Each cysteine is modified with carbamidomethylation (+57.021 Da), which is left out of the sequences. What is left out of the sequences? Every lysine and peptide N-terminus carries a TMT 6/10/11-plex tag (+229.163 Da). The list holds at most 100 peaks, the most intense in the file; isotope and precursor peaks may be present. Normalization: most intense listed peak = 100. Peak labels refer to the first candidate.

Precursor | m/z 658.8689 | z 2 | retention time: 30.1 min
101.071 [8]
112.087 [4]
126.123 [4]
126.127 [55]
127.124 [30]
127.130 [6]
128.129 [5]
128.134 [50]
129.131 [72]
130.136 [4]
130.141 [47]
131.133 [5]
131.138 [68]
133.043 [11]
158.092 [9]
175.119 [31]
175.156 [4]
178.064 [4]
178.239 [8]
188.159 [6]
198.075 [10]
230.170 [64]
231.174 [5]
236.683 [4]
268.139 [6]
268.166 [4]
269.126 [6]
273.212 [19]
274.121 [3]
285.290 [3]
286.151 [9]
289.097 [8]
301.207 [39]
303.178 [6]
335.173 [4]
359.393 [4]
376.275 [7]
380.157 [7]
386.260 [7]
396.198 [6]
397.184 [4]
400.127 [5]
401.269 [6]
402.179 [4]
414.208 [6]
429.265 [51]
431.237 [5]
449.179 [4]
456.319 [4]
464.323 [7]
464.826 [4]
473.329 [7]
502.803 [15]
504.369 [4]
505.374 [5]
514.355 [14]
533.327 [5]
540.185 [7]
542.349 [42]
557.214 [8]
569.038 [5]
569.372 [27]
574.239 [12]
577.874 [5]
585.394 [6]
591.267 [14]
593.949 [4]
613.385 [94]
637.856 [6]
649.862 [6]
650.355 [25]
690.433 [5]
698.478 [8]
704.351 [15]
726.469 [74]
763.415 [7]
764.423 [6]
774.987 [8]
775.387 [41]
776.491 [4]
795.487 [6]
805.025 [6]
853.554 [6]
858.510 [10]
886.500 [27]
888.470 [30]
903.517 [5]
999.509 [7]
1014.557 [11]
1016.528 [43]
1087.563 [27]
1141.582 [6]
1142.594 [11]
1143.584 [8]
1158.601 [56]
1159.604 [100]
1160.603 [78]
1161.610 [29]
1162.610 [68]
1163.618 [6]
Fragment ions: 101.07 = Imm-Q | 112.09 = Imm-R-NH3 | 126.12 = reporter ion | 126.13 = reporter ion | 127.12 = reporter ion | 127.13 = reporter ion | 128.13 = reporter ion | 128.13 = reporter ion | 129.13 = reporter ion | 130.14 = reporter ion | 130.14 = reporter ion | 131.13 = reporter ion | 131.14 = reporter ion | 133.04 = Imm-C(cam) | 158.09 = y(1)-NH3 | 175.12 = y(1) | 230.17 = intact tag | 231.17 = intact tag isotope | 273.21 = a(1) | 274.12 = IC internal | 286.15 = y(2)-NH3 | 289.10 = CQ internal | 301.21 = b(1) | 303.18 = y(2) | 401.27 = a(2) | 402.18 = ICQ internal | 414.21 = y(3)-NH3 | 429.27 = b(2) | 431.24 = y(3) | 514.36 = a(3) | 542.35 = b(3) | 574.24 = y(4)-NH3 | 585.39 = a(4) | 591.27 = y(4) | 613.39 = b(4) | 649.86 = precursor-H2O^2+ | 650.36 = precursor-NH3^2+ | 698.48 = a(5) | 704.35 = y(5) | 726.47 = b(5) | 775.39 = y(6) | 858.51 = a(6) | 886.50 = b(6) | 888.47 = y(7) | 999.51 = y(8)-NH3 | 1014.56 = b(7) | 1016.53 = y(8)
Likeliest peptide: AQLAICQQR
Estimated confidence: high, 99%
PTMs: only the fixed ones
Formula: C52[13C]4H98N17[15N]O16S
Precursor error: -0.1 ppm
Explained intensity: 63%
Bonds covered: 8 of 8
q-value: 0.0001
Order not shown by the fragments: none

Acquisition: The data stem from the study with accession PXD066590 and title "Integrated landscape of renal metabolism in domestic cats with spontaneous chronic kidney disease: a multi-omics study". The sample analysed here came from Felis catus. The digesting enzyme was trypsin. Measured on Orbitrap Fusion Lumos.